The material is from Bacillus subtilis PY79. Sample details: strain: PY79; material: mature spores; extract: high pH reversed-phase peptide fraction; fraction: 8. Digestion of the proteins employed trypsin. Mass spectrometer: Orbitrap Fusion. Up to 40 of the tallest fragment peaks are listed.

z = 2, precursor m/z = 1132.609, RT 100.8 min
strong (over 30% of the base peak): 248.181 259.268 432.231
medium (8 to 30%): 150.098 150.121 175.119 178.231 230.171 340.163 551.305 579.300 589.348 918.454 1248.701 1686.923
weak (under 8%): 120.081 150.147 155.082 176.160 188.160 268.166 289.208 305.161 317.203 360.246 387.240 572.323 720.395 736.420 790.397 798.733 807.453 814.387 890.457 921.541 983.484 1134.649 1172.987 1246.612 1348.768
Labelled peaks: y1 +R at 175.12; y5 at 589.35; y6 +F at 736.42; y7 +A at 807.45; b1 +(tmt)-S at 317.20; b2 +D at 432.23; b3 +F at 579.30; b5 +PN at 790.40; b6 +Q at 918.45; y2-17 at 305.16; y5-17 at 572.32; a1 at 289.21; a3 at 551.31; a6 at 890.46; int(PG) at 155.08; int(PGI) at 268.17; int(PNQ) at 340.16; Imm-F at 120.08; tag ion at 230.17
Proposed sequence: (tmt)-SDFPNQVNNVLAFPGIFR (0.99)
Molecular formula: C102[13C]4H159N26[15N]O28
Bonds covered: 9 of 17
Protein's organism: Bacillus subtilis